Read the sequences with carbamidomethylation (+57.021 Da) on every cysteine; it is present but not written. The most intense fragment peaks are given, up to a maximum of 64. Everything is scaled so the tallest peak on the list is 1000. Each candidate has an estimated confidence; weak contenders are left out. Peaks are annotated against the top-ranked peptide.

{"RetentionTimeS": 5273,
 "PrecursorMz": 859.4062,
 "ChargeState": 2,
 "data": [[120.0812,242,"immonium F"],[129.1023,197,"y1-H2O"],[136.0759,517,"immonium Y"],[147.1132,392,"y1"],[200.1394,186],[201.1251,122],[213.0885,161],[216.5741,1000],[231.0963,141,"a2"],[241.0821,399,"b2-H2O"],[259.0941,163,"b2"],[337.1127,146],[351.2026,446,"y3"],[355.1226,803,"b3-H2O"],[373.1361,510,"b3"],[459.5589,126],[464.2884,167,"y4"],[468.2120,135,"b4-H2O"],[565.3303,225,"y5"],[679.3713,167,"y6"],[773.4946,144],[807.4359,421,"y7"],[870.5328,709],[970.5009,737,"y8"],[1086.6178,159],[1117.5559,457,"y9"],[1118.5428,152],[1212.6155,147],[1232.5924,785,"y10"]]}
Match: EENIDFYQNTLGFK, 0.99
Formula: C78H112N18O26
Theoretical neutral mass: 1716.7995 Da
Mass error: -1.0 ppm
Explained intensity: 69%
Observed mass: 1716.798 Da
Residues the ladder does not order: G12-F13

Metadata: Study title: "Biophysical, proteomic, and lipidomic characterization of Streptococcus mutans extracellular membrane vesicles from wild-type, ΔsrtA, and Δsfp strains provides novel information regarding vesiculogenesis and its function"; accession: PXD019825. The sample comes from Streptococcus mutans serotype C. Peptides were generated by digestion with trypsin. What were the spectra measured on? Q Exactive HF.